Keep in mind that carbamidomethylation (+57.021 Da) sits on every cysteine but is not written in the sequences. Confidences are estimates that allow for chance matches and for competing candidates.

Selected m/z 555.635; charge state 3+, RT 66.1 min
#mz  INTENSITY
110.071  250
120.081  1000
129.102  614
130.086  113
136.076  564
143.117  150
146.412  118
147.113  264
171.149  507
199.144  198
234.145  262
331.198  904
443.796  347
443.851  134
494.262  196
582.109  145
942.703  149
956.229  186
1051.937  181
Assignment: VVIGEQDLGLFYPSK, probability 0.90
Modified residues: none | Formula: C78H121N17O23 | Calculated monoisotopic mass: 1663.8821 Da | Intensity explained: 74% | Protein: Beta-galactosidase (lacZ, A0A0B7GXG2) | Observed mass: 1663.883 Da
Peaks accounted for: imm(F) 120.08, y1-H2O 129.10, y1-NH3 130.09, imm(Y) 136.08, y1 147.11, a2 171.15, b2 199.14, y2 234.15, y3 331.20, y4 494.26

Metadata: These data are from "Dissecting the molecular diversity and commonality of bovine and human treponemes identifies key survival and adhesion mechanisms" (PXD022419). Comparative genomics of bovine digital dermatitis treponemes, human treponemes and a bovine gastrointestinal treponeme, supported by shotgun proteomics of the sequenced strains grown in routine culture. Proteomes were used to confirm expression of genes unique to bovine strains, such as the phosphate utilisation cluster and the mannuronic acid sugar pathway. The sample: material: cell pellet. Cleaved with trypsin. Mass spectrometer: Q Exactive.